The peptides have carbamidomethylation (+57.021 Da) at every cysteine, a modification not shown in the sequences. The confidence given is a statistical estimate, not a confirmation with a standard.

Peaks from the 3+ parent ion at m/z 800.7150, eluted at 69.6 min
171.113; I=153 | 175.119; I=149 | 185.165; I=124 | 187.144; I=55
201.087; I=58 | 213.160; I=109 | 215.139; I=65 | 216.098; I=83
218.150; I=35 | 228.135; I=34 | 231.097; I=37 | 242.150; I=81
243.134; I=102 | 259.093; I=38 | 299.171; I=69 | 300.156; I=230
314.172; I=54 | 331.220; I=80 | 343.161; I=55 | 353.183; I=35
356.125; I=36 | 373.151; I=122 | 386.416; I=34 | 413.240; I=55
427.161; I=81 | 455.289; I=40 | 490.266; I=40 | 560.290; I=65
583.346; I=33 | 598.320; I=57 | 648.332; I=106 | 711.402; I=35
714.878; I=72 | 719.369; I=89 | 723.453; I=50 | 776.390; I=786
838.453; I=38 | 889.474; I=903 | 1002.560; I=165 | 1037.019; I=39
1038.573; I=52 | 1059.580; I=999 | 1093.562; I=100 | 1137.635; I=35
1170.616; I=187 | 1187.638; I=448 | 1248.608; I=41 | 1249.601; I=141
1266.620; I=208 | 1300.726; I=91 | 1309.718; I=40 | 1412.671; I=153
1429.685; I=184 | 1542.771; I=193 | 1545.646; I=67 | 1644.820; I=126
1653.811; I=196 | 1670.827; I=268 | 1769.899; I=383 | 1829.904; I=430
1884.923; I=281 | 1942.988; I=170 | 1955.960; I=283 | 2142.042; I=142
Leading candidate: EEWADVQIYPLYFADNDRR, 0.99
Modified residues: none; Molecular formula: C109H154N28O34; Mass error: +2.1 ppm; Explained intensity: 32%; Cleavages seen: 11 of 18; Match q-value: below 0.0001; Residues whose order the peaks leave open: P10-D15, N16-D17
Peak annotations: 175.119 y1, 231.097 a2, 259.093 b2, 331.220 y2, 343.161 int DVQ, 373.151 int WAD, 427.161 b3-H2O, 560.290 y4, 1248.608 y10-H2O, 1249.601 y10-NH3, 1266.620 y10, 1412.671 y11-NH3, 1429.685 y11, 1542.771 y12, 1653.811 y13-NH3, 1670.827 y13, 1769.899 y14, 1884.923 y15, 1955.960 y16, 2142.042 y17

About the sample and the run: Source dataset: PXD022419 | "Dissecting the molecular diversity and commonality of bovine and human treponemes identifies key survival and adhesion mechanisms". The enzyme used for digestion was trypsin. Tandem mass spectra were obtained on Q Exactive.